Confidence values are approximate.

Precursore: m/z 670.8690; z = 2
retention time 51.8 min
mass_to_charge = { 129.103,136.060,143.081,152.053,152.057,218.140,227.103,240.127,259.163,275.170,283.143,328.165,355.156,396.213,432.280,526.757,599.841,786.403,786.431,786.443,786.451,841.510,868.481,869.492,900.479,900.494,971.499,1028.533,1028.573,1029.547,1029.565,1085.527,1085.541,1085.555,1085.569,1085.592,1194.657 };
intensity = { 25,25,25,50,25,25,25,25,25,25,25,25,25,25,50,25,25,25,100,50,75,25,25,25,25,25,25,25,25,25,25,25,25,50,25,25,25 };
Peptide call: AALGGANPEQTLAK [very strong, 99%]
Precursor mass error: +10.3 ppm; Termini: one end was not made by the enzyme
Annotated peaks: 432.280 -> y_4 | 786.431 -> y_7 | 900.479 -> y_8 | 1028.533 -> y_10 | 1085.555 -> y_11 | 143.081 -> b_2 | 129.103 -> y_1-18

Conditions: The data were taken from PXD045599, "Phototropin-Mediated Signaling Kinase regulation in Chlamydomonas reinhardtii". This one is from Chlamydomonas reinhardtii. Phosphoproteomics of Chlamydomonas reinhardtii wild type and phototropin mutant cells to find kinases in the phototropin signaling pathway. Cells were dark acclimated and then exposed to blue light. Protein digestion was performed with trypsin. The spectra were recorded on TripleTOF 5600.